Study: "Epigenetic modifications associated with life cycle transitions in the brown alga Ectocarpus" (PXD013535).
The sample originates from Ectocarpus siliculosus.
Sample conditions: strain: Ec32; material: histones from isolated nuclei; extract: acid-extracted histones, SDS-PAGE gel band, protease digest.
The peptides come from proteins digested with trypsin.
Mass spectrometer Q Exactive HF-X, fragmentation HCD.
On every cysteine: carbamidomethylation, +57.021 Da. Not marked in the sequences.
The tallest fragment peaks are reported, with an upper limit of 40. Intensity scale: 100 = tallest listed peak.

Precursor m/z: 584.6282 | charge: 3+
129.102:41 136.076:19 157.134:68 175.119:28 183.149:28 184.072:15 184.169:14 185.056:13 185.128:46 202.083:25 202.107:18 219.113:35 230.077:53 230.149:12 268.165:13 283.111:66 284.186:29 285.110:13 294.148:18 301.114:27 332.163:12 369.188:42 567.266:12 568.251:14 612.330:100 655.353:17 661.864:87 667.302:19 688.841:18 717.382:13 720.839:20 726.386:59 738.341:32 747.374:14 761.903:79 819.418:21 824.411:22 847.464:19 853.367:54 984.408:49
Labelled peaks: y1 (175.119), y7 (847.464), y10^2+ (612.330), y11^2+ (661.864), y12^2+ (726.386), y13^2+ (761.903), y14^2+ (819.418), b2 (230.077), b3 (301.114), y12-H2O^2+ (717.382), a2 (202.083), imm. Y (136.076)
Top hit: NDAEVGYRPEFLVSR, probability 0.99
Chemical formula: C77H118N22O25
Theoretical neutral mass: 1750.8638 Da
Precursor error: -0.6 ppm
Cleavages seen: 7 of 14
Source protein: glycerophosphodiester phosphodiesterase (Esi_0132_0008, D8LEK2)
Protein positions: 32-46
Precursor neutral mass: 1750.863 Da
Order taken from the database: G6-R8, P9-S14